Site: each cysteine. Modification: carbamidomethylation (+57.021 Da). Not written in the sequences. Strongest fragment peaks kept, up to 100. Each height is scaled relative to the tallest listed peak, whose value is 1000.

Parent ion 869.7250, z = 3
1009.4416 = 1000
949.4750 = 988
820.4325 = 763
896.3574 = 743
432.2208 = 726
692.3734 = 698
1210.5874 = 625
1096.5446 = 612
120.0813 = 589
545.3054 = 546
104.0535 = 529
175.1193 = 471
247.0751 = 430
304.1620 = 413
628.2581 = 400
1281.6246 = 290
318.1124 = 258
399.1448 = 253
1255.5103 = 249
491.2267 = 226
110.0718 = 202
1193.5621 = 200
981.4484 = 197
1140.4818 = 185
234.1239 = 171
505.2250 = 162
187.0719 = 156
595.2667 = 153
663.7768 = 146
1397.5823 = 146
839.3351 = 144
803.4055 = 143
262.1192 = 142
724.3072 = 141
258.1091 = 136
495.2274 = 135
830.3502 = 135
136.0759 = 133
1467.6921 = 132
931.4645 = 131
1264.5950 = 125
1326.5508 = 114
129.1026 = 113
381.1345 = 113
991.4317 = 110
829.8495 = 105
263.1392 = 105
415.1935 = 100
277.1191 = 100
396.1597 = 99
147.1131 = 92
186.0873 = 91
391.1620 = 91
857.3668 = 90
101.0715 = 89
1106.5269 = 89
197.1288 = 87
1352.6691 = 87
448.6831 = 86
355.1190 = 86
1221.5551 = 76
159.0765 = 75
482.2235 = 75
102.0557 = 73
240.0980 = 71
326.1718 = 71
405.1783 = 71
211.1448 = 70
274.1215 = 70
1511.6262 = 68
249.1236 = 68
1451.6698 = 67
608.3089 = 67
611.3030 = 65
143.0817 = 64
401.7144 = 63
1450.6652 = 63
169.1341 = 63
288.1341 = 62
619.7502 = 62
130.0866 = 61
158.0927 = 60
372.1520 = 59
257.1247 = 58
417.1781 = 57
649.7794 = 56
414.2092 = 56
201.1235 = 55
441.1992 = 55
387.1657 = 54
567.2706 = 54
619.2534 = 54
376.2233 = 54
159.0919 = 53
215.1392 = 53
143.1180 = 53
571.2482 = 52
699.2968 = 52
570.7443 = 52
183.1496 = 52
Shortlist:
  CTHPVEDGIMDAANFEQFLQER (99%)
Modifications: only the fixed ones
Elemental formula: C111H167N31O38S2
Precursor error: +0.1 ppm
Bond coverage: 18 of 21
Protein: Large ribosomal subunit protein eL22 (RPL22, P35268)
Order taken from the database: C1-H3, P4-V5
Labelled peaks: 175.1193 (y1), 304.1620 (y2), 432.2208 (y3), 545.3054 (y4), 692.3734 (y5), 820.4325 (y6), 949.4750 (y7), 1096.5446 (y8), 1210.5874 (y9), 1281.6246 (y10), 1352.6691 (y11), 1467.6921 (y12), 399.1448 (b3), 595.2667 (b5), 724.3072 (b6), 839.3351 (b7), 896.3574 (b8), 448.6831 (b8 2+), 1009.4416 (b9), 505.2250 (b9 2+), 1140.4818 (b10), 570.7443 (b10 2+), 1255.5103 (b11), 628.2581 (b11 2+), 1326.5508 (b12), 663.7768 (b12 2+), 1397.5823 (b13), 699.2968 (b13 2+), 1511.6262 (b14), 829.8495 (b15 2+), 158.0927 (y1-NH3), 414.2092 (y3-H2O), 415.1935 (y3-NH3), 803.4055 (y6-NH3), 401.7144 (y6-H2O 2+), 931.4645 (y7-H2O), 1193.5621 (y9-NH3), 1264.5950 (y10-NH3), 1450.6652 (y12-NH3), 381.1345 (b3-H2O), 991.4317 (b9-H2O), 619.2534 (b11-H2O 2+), 567.2706 (a5), 981.4484 (a9), 143.0817 (int. AA), 159.0765 (int. DA-CO), 169.1341 (int. PV-CO), 186.0873 (int. AN), 187.0719 (int. DA), 197.1288 (int. PV), 234.1239 (int. NF-CO), 240.0980 (int. EQ-H2O), 247.0751 (int. MD), 249.1236 (int. FE-CO), 257.1247 (int. AAN), 258.1091 (int. EQ), 262.1192 (int. NF), 277.1191 (int. FE), 318.1124 (int. MDA), 326.1718 (int. PVE), 372.1520 (int. DAAN), 387.1657 (int. FEQ-H2O), 391.1620 (int. NFE), 405.1783 (int. FEQ), 417.1781 (int. DGIM), 441.1992 (int. PVED), 611.3030 (int. PVEDGI), 101.0715 (imm(Q)), 102.0557 (imm(E)), 104.0535 (imm(M)), 110.0718 (imm(H)), 120.0813 (imm(F)), 571.2482 (b10 2+ M+1), 619.7502 (b11-H2O 2+ M+1), 830.3502 (b15 2+ M+1), 1451.6698 (y12-NH3 M+1)

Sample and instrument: Species: Homo sapiens. Recorded for this sample: material: kidney tissue; method: LC-MS/MS, Q Exactive HF. Fragment ions were generated by HCD.